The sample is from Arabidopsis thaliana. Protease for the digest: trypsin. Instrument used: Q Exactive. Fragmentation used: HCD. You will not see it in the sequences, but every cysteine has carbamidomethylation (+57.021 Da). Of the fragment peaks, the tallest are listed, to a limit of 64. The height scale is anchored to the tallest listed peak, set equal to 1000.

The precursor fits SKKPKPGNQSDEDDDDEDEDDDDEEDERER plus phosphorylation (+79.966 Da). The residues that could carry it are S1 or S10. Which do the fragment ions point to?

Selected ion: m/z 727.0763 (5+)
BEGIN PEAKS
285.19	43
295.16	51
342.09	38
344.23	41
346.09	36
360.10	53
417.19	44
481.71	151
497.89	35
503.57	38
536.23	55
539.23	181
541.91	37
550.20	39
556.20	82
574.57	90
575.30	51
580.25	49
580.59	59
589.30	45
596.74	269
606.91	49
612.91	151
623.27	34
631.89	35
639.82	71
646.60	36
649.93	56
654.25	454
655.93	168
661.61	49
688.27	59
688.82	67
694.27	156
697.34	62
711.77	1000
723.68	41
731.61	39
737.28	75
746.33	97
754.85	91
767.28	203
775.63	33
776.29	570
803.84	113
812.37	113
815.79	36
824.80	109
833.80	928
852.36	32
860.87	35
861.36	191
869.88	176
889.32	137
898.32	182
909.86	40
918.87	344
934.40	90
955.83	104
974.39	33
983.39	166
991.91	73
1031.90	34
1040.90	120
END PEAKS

b5++ at 285.19 and b3+ at 344.23 will fit S10 but will not fit S1. Position of the modification: S10. Written out: SKKPKPGNQS(ph)DEDDDDEDEDDDDEEDERER.

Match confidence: 85%
Also possible: S(ph)KKPKPGNQSDEDDDDEDEDDDDEEDERER [10%]
Peaks accounted for, taking the likeliest candidate: y4+ 589.30; y4++ 295.16; y6++ 417.19; y7++ 481.71; y8++ 539.23; y9++ 596.74; y10++ 654.25; y11++ 711.77; y12++ 776.29; y13++ 833.80; y13+++ 556.20; y14++ 898.32; y15++ 955.83; b3+ 344.23; b5++ 285.19; b12++ 688.82; b13++ 746.33; b13+++ 497.89; b14++ 803.84; b14+++ 536.23; b15++ 861.36; b15+++ 574.57; b16++ 918.87; b16+++ 612.91; b17++ 983.39; b17+++ 655.93; b18++ 1040.90; b18+++ 694.27; b19+++ 737.28; b20+++ 775.63; y12-H2O++ 767.28; y13-H2O++ 824.80; y14-H2O++ 889.32; b11-H3PO4++ 575.30; b12-H3PO4++ 639.82; b13-H3PO4++ 697.34; b14-H3PO4++ 754.85; b15-H3PO4++ 812.37; b15-H2O++ 852.36; b16-H3PO4++ 869.88; b16-H2O++ 909.86; b17-H3PO4++ 934.40; b17-H2O++ 974.39; b18-H3PO4++ 991.91; b18-H2O++ 1031.90; precursor-NH3^5 723.68; int(DED-H2O) 342.09; int(DDD) 346.09; int(DED) 360.10